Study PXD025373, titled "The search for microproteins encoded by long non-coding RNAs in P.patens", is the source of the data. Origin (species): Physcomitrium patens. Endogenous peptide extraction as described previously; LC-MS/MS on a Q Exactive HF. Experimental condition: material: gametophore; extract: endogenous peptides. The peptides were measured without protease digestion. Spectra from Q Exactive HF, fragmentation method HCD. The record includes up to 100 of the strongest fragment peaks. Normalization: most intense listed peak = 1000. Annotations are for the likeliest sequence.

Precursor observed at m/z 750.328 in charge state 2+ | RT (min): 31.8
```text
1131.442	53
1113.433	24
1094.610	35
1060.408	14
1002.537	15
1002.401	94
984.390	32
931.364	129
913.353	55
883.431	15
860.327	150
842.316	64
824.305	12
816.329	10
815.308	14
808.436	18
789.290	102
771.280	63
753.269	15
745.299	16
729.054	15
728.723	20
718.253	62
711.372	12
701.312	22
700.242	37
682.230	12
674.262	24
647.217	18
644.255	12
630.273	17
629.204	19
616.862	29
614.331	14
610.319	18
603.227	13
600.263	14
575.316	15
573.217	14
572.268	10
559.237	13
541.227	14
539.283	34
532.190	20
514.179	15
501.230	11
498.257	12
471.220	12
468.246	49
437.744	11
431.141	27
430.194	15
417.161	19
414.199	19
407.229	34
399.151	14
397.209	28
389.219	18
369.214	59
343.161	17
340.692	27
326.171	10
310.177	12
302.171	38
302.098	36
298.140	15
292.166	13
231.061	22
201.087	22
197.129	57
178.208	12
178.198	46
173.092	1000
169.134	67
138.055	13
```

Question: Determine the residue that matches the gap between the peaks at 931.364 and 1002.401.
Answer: It works out to 71.037, which fits alanine (A) (residue mass 71.037).

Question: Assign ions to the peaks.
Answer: int PV-CO at 169.134, y2 at 173.092, int PV at 197.129, int AE at 201.087, b2 at 231.061, int AEP at 298.140, b3 at 302.098, int EPV at 326.171, int AAAE at 343.161, y4 at 369.214, int AEPV at 397.209, int DAET at 417.161, b4 at 431.141, y5 at 498.257, b5-H2O at 514.179, b5 at 532.190, b6-H2O at 629.204, b6 at 647.217, b7-H2O at 700.242, y8 at 711.372, b7 at 718.253, b8-H2O at 771.280, b8 at 789.290, b9-H2O at 842.316, b9 at 860.327, b10-H2O at 913.353, b10 at 931.364, b11-H2O at 984.390, b11 at 1002.401, b12-H2O at 1113.433, b12 at 1131.442

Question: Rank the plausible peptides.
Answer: DDAETDAAAAAEPVPG, probability 0.99